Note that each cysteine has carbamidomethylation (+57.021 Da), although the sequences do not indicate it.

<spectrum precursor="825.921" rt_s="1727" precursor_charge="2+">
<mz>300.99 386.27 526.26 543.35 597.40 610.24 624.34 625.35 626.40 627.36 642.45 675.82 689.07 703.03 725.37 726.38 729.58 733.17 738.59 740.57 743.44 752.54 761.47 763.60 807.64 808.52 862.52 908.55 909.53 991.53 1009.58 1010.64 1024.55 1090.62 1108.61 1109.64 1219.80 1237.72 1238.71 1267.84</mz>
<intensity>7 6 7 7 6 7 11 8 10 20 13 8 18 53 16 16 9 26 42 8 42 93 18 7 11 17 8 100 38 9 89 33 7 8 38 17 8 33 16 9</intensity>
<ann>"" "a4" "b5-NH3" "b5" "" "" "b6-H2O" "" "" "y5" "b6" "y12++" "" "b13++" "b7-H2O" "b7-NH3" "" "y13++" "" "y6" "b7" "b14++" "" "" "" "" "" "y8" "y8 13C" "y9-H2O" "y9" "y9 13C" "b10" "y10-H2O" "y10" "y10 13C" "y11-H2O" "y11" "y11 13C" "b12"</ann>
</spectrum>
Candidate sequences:
* GENIEVTPALKDHVE - 99%
Mods: none; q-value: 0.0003; Source protein: Ribosome hibernation promotion factor (yvyD, P28368); Residues: 7-21; Precursor neutral mass: 1649.827 Da

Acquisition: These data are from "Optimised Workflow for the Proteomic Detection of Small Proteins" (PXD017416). Organism of origin: Bacillus subtilis subsp. subtilis str. 168. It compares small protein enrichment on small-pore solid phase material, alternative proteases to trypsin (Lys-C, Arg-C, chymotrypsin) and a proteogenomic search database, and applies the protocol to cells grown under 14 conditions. Conditions of this sample: strain: 168 trp+; material: cells (intracellular proteins); extract: Arg-C digest; method: LTQ Orbitrap Elite, CID. Proteolysis was carried out with trypsin. MS/MS fragmentation: CID. The fragment scans are low resolution (about ±0.5 m/z).